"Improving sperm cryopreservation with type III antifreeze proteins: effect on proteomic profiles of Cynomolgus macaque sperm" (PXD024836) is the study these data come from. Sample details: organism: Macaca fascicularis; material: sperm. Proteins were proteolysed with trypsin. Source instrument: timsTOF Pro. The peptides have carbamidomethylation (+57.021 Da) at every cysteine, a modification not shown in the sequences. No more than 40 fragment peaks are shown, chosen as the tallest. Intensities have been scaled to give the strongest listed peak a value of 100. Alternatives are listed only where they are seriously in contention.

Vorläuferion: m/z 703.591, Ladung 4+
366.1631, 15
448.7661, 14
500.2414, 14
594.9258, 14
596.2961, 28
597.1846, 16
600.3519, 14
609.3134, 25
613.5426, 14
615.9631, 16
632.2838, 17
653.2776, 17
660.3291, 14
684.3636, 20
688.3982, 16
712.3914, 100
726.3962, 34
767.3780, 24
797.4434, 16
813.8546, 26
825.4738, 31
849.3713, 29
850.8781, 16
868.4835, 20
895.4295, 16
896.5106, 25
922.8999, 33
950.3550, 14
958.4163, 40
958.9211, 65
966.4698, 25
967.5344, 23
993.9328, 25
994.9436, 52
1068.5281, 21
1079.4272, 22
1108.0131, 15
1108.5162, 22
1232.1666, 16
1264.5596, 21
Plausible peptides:
  VLGSLQNLAAFADTFHCAQGTPMHPK, probability 0.90
Chemical formula: C124H191N35O36S2
Calculated mass: 2810.3632 Da
Explained intensity: 51%
Bonds covered: 11 of 25
Order taken from the database: V1-N7, D13-F15, H16-C17, G20-T21, P22-K26
Annotation:
609.3134,y5
632.2838,y11++
712.3914,b7
767.3780,y7
813.8546,y14++
825.4738,b8
849.3713,y15++
895.4295,y8
896.5106,b9
922.8999,y16++
958.4163,y17++
958.9211,y17++ isotope
966.4698,y9
967.5344,b10
993.9328,y18++